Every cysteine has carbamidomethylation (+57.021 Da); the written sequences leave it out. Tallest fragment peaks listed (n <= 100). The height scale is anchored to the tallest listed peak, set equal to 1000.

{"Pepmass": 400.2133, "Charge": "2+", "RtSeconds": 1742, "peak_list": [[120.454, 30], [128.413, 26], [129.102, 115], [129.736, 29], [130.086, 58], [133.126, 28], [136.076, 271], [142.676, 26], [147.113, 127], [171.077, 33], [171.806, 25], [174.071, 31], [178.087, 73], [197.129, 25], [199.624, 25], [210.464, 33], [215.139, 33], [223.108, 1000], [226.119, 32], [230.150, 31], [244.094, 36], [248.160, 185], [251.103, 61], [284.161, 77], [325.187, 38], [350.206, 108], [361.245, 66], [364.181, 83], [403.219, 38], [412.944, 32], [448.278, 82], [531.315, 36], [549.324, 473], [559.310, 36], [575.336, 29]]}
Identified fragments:
y1 +K 147.113
y2 +T 248.160
y3 +L 361.245
y4 +S 448.278
y5 +T 549.324
b2 +SY 251.103
y1-H2O 129.102
y1-NH3 130.086
y2-H2O 230.150
y5-H2O 531.315
a2 223.108
int. LT-H2O 197.129
int. LT 215.139
int. TSLT 403.219
immonium Y 136.076
Putative peptide: SYTSLTK (prob. 99%)
Mods: none
Calculated mass: 798.4123 Da
Backbone bonds with an ion: 5 of 6
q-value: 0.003
Neutral mass: 798.412 Da
Residues whose order the peaks leave open: S1-Y2

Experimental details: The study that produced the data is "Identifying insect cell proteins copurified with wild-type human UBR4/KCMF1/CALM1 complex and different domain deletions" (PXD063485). The sample is from Trichoplusia ni. The sample: strain: High Five cells; material: purified recombinant human UBR4/KCMF1/CALM1 complex with copurified insect proteins; extract: HisTrap affinity and size-exclusion purification. Protease: trypsin. Run on Orbitrap Exploris 480, fragmented with HCD.